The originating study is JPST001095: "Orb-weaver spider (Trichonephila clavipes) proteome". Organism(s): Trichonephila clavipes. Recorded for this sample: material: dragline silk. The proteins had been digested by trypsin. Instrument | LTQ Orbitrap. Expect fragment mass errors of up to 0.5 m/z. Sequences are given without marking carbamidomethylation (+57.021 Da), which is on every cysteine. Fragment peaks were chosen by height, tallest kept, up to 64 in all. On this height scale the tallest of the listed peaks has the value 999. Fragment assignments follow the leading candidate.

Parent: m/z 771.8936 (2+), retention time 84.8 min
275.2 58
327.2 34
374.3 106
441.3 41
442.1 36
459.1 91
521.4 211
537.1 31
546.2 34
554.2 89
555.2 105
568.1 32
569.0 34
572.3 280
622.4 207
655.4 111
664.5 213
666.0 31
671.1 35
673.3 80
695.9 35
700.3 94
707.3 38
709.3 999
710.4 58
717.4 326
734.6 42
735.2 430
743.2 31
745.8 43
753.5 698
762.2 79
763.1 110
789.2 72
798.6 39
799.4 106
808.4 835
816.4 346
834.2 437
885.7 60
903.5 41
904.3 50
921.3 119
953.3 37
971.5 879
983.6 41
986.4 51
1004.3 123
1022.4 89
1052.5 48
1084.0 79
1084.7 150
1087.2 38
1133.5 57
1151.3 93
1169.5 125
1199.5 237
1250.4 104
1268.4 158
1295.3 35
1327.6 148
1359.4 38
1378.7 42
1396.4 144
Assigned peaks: {"275.2": "y2", "374.3": "y3", "521.4": "y4", "622.4": "y5", "709.3": "y6", "808.4": "y7", "971.5": "y8", "1084.7": "y9", "1199.5": "y10", "1327.6": "y11", "664.5": "y11^2+", "459.1": "b4", "572.3": "b5", "735.2": "b6", "834.2": "b7", "921.3": "b8", "1022.4": "b9", "1169.5": "b10", "1268.4": "b11", "1396.4": "b12", "953.3": "y8-H2O", "655.4": "y11-H2O^2+", "327.2": "b3-NH3", "554.2": "b5-H2O", "555.2": "b5-NH3", "816.4": "b7-H2O", "903.5": "b8-H2O", "904.3": "b8-NH3", "1004.3": "b9-H2O", "1151.3": "b10-H2O", "1250.4": "b11-H2O", "1378.7": "b12-H2O", "707.3": "a6", "763.1": "precursor-H2O^2+", "710.4": "y6 isotope"}
Best candidate: TNQDLYVSTFVQK, 99%
Formula: C69H107N17O23
Theoretical neutral mass: 1541.7726 Da
Precursor mass error: +0.0 ppm
Observed mass: 1541.773 Da